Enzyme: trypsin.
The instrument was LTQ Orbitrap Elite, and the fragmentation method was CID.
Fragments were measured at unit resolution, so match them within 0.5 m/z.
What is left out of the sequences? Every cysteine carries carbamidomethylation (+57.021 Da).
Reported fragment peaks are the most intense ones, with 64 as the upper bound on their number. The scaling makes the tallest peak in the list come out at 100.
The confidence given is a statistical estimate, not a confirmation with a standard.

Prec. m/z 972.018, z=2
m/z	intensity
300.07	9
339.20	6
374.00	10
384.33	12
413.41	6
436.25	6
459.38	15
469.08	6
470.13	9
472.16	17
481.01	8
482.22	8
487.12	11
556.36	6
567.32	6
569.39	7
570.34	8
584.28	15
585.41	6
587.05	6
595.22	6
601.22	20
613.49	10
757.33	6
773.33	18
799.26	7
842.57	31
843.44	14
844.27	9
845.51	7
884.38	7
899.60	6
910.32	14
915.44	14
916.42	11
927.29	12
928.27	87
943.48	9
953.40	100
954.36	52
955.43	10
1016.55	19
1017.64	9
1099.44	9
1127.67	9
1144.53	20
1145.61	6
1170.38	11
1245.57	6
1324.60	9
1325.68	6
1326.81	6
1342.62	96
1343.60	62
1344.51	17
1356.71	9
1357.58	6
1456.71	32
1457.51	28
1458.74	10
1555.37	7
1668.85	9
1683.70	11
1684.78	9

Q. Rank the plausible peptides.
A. MKNINPTQTAAWQALQK
P(correct): 99%
Alternative assignments: nothing close

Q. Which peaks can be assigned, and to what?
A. 374.00 b3 | 469.08 b4-H2O | 470.13 b4-NH3 | 487.12 b4 | 569.39 y5-H2O | 584.28 b5-NH3 | 585.41 b5-NH3 13C | 601.22 b5 | 773.33 y6 | 799.26 b7 | 842.57 y15(2+) | 910.32 b8-NH3 | 915.44 y8 | 916.42 y8 13C | 927.29 b8 | 1016.55 y9 | 1017.64 y9 13C | 1099.44 b10 | 1144.53 y10 | 1145.61 y10 13C | 1170.38 b11 | 1245.57 y11 | 1324.60 y12-H2O | 1342.62 y12 | 1343.60 y12 13C | 1356.71 b12 | 1357.58 b12 13C | 1456.71 y13 | 1457.51 y13 13C | 1668.85 b15 | 1683.70 y15 | 1684.78 y15 13C